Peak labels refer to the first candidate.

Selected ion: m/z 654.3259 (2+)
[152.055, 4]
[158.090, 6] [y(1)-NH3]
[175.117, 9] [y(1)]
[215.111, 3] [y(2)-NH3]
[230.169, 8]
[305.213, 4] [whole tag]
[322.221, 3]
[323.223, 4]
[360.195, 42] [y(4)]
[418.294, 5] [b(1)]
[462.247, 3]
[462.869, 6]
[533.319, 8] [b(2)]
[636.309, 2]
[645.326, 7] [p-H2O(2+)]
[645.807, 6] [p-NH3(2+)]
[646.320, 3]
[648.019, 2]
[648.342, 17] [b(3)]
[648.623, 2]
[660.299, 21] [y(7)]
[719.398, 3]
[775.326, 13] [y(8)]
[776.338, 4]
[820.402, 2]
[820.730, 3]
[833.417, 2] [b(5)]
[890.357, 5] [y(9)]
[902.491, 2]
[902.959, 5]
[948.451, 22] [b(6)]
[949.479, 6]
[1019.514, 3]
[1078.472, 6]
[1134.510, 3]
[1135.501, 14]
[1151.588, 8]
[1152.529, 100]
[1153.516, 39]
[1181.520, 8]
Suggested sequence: (+304.21)-LDDANDAGGR 99%
Chemical formula: C46[13C]7H87N15[15N]2O21; Calculated mass: 1306.6438 Da; Matched intensity: 41%; Cleavages seen: 6 of 9; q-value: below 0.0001

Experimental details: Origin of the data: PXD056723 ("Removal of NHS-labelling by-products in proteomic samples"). The study's record names Homo sapiens and Bos taurus. Sample details: strain: Expi293; material: cell line tryptic peptides; treatment: Tris quench. Proteins were proteolysed with trypsin. Precursors were fragmented using HCD; instrument: Orbitrap Ascend.